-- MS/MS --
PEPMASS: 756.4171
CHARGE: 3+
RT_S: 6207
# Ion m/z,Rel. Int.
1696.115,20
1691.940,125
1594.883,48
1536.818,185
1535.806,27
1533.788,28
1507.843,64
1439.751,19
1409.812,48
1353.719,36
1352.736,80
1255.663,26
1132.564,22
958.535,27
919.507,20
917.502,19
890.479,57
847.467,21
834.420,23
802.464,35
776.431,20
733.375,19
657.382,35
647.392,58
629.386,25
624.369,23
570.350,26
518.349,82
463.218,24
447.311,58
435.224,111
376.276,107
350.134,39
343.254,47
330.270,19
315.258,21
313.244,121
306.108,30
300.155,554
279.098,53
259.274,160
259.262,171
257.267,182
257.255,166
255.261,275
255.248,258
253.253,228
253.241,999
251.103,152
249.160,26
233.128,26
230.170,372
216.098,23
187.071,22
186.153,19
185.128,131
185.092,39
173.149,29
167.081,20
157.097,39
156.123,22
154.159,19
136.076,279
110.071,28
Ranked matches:
- LADYIPSPYK[TMT6plex]NEEAAK[TMT6plex] 99%
Modified residues: a TMT 6/10/11-plex tag on K10 and a TMT 6/10/11-plex tag on K16
Calculated mass: 2266.2251 Da
Share of listed intensity explained: 36%
Backbone bonds with an ion: 13 of 15
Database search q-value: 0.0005
Protein: Cytochrome c domain-containing protein (MGAL_10B032377, A0A8B6FTB7)
Taxon: Mytilus galloprovincialis
Precursor neutral mass: 2266.229 Da
Residues the ladder does not order: L1-A2, P8-Y9
Marked peaks: 300.155 b3+; 230.170 cleaved tag; 136.076 imm Y; 185.128 b2+; 1691.940 y11+; 435.224 a4+; 376.276 y1+; 518.349 y3+; 1507.843 y9+; 447.311 y2+; 647.392 y4+; 890.479 y6+; 1594.883 y10+; 350.134 internal-ADY; 802.464 internal-PSPYK[TMT6plex]; 629.386 y4-H2O+; 463.218 b4+; 624.369 y7++; 776.431 y5+

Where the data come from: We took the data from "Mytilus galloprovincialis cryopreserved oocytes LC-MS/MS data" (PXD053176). Species sampled: Mytilus galloprovincialis. Sample conditions: material: oocytes; multiplexed conditions: seawater control, DMSO 1.5 M, ethylene glycol 1.5 M, each cryoprotectant with flash freezing or monitored slow freezing; fraction: 3. Protease for the digest: trypsin. Instrument of acquisition: LTQ Orbitrap Elite.